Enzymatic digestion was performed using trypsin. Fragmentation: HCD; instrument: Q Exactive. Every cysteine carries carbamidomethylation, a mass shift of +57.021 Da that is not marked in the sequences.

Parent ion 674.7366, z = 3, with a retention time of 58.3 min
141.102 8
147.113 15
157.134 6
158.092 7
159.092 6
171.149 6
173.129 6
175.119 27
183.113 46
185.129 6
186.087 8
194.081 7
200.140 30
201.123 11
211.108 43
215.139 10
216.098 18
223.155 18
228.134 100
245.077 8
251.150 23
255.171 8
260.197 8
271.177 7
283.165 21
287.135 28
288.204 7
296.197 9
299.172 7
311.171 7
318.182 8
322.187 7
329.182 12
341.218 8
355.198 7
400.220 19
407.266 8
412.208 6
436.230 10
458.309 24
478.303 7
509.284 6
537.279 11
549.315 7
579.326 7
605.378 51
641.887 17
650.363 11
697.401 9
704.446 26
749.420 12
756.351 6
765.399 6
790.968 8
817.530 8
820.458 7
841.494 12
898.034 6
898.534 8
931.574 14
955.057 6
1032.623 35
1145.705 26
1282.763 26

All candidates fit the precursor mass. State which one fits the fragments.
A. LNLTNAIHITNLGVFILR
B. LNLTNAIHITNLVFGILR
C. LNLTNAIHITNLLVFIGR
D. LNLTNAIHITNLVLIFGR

LNLTNAIHITNLVFGILR, option B. Number of matched b and y ions: 15 for A, 17 for B, 14 for C and 15 for D.

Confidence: firm, 99%
Annotation: 157.134 = int(AI-CO); 158.092 = y1-NH3; 175.119 = y1; 185.129 = int(AI); 186.087 = int(NA); 200.140 = a2; 211.108 = b2-NH3; 215.139 = int(LT); 216.098 = int(TN); 223.155 = int(IH-CO); 228.134 = b2; 251.150 = int(IH); 271.177 = y2-NH3; 287.135 = int(TNA); 288.204 = y2; 299.172 = int(NAI); 311.171 = int(NLT-H2O); 318.182 = int(FGI); 322.187 = int(AIH); 329.182 = int(NLT); 341.218 = b3; 400.220 = int(LTNA); 436.230 = int(NAIH); 458.309 = y4; 605.378 = y5; 641.887 = y11++; 704.446 = y6; 790.968 = y14++; 817.530 = y7; 841.494 = y15++; 898.034 = y16++; 898.534 = y16++ iso1; 931.574 = y8; 955.057 = y17++; 1032.623 = y9; 1145.705 = y10; 1282.763 = y11